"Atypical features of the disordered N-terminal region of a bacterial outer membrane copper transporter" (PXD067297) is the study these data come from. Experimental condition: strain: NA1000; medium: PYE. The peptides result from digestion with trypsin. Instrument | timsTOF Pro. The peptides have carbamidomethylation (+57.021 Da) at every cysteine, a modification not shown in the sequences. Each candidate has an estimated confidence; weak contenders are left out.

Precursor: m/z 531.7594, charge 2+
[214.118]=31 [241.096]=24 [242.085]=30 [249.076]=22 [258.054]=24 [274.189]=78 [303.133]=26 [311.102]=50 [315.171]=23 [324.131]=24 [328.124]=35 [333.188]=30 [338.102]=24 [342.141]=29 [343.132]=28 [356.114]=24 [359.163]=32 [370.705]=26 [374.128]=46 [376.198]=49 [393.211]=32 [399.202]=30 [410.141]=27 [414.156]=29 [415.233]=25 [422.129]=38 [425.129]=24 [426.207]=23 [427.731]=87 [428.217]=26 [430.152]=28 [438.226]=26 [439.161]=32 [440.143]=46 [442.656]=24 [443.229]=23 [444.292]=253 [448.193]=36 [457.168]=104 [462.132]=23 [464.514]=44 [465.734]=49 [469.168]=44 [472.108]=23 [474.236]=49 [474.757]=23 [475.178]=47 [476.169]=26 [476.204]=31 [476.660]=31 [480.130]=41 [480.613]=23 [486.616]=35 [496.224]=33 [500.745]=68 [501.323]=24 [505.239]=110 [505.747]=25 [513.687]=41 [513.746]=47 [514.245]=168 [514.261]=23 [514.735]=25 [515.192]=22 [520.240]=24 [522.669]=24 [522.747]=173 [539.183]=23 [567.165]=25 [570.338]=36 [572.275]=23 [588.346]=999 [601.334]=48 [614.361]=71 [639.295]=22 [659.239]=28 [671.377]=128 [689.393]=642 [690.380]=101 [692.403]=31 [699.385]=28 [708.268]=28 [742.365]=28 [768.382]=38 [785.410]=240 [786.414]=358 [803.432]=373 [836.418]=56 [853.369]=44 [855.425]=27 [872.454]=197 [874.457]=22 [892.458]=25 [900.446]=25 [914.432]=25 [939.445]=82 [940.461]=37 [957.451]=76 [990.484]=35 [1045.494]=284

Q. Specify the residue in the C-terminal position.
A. Arginine, R.

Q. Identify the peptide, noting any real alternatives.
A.
* DGSNTGSGLVR (prob. 0.98)

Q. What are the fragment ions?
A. y_2 274.189; b_4 374.128; y_4 444.292; b_5-H2O 457.168; y_10-NH3++ 465.734; b_5 475.178; y_6-H2O 570.338; y_6 588.346; y_7-H2O 671.377; y_7 689.393; y_8-NH3 786.414; y_8 803.432; y_9-H2O 872.454

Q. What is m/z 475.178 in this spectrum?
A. It is b_5 at m/z 475.178: the first 5 residues (DGSNT), charge 1+.

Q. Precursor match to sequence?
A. The error is -5.6 ppm, given a calculated m/z of 531.7624.

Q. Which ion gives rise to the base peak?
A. The signal at m/z 588.346 corresponds to y_6, namely the last 6 residues (GSGLVR), charge 1+.

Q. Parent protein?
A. TonB-dependent receptor (CCNA_00210, A0A0H3C4Q2), residues 346 to 356.